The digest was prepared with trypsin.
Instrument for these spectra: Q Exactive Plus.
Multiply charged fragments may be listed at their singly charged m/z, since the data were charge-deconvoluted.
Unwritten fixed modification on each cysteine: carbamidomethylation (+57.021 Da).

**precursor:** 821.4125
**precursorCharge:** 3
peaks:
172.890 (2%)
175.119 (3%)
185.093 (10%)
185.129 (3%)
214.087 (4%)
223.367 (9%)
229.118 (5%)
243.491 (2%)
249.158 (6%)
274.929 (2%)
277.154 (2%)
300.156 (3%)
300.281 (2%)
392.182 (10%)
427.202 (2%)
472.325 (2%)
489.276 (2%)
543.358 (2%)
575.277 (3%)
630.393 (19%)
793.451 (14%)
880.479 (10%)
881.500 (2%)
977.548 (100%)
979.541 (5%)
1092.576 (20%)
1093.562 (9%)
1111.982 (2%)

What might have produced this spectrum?
LADAGFGFESVYIDPSYSAAILR
Confidence: 0.99

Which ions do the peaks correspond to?
175.119: y1, 185.093: internal PS, 185.129: b2, 229.118: internal ID, 249.158: internal YI-CO, 277.154: internal YI, 300.156: b3, 392.182: internal YID, 472.325: y4, 489.276: y9 2+, 543.358: y5, 575.277: b6, 630.393: y6, 793.451: y7, 880.479: y8, 977.548: y9, 1092.576: y10